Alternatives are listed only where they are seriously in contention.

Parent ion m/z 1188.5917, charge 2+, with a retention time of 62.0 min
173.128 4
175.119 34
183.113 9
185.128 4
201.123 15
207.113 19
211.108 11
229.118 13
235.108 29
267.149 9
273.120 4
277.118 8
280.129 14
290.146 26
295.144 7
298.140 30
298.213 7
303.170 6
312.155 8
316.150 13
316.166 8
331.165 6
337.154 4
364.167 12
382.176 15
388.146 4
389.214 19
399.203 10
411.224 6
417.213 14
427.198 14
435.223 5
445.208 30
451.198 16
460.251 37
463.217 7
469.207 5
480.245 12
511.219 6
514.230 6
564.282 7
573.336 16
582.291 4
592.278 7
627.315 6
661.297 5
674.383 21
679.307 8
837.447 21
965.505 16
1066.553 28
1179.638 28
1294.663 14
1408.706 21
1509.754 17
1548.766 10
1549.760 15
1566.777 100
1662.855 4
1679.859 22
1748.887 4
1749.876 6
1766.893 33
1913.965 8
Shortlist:
- EVSFFSIGTNDLTQYTLAVDR	0.99
Elemental formula: C106H162N26O36 | Calculated monoisotopic mass: 2375.1645 Da | Matched intensity: 80% | Bonds covered: 19 of 20 | Neutral mass: 2375.169 Da
Interpreted peaks: 175.119 = y1; 185.128 = internal-LA; 201.123 = a2; 207.113 = internal-SF-CO; 211.108 = b2-H2O; 229.118 = b2; 235.108 = internal-SF; 267.149 = internal-FF-CO; 273.120 = y2-NH3; 290.146 = y2; 295.144 = internal-FF; 298.140 = b3-H2O; 316.150 = b3; 364.167 = internal-SFF-H2O; 382.176 = internal-SFF; 388.146 = internal-GTND; 389.214 = y3; 435.223 = a4; 445.208 = b4-H2O; 460.251 = y4; 463.217 = b4; 469.207 = internal-SFFS; 573.336 = y5; 592.278 = b5-H2O; 674.383 = y6; 679.307 = b6-H2O; 837.447 = y7; 965.505 = y8; 1066.553 = y9; 1179.638 = y10; 1294.663 = y11; 1408.706 = y12; 1509.754 = y13; 1548.766 = y14-H2O; 1549.760 = y14-NH3; 1566.777 = y14; 1679.859 = y15; 1748.887 = y16-H2O; 1749.876 = y16-NH3; 1766.893 = y16; 1913.965 = y17

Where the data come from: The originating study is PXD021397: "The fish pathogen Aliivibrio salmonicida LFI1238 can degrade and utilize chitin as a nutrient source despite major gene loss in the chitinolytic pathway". Sample: Aliivibrio salmonicida LFI1238. Sample conditions: strain: LFI1238; medium: minimal medium with 1% beta-chitin as sole carbon source; time: mid-exponential phase. Protein cleavage by trypsin. Instrument used: Q Exactive. Fragmentation used: HCD.